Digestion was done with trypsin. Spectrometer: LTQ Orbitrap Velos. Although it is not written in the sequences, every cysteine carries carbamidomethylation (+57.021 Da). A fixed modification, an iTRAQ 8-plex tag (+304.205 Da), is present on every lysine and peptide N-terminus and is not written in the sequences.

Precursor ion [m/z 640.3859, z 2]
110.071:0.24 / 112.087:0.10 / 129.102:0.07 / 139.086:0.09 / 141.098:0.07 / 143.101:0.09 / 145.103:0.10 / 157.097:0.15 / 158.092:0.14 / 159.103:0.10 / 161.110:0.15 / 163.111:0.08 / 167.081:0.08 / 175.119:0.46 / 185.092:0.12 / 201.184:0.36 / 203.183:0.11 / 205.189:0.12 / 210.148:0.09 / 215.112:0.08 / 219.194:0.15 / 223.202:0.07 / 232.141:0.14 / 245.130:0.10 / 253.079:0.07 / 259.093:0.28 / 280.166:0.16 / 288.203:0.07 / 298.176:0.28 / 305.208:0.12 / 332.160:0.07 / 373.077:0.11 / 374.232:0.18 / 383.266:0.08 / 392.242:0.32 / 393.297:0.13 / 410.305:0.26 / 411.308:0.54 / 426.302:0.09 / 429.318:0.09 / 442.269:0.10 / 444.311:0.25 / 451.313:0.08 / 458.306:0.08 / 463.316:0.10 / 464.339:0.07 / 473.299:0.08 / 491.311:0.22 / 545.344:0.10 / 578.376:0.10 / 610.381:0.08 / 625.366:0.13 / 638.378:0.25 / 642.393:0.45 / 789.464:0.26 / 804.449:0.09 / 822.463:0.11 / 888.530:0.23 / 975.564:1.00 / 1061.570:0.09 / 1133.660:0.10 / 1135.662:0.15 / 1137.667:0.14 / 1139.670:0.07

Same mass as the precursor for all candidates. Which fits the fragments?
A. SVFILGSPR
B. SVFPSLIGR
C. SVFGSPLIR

Which one? B, SVFPSLIGR.

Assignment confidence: confident
Peak annotations:
  175.119 y1
  642.393 y6
  392.242 b1
  298.176 int PSL
  789.464 y7
  638.378 b3
  888.530 y8
  491.311 b2
  280.166 int PSL-H2O
  232.141 y2
  158.092 y1-NH3
  625.366 y6-NH3
  822.463 b5
  112.087 R-NH3 immonium
  545.344 y5
  463.316 a2
  804.449 b5-H2O
  473.299 b2-H2O
  215.112 y2-NH3
  610.381 a3
  458.306 y4
  332.160 int FPS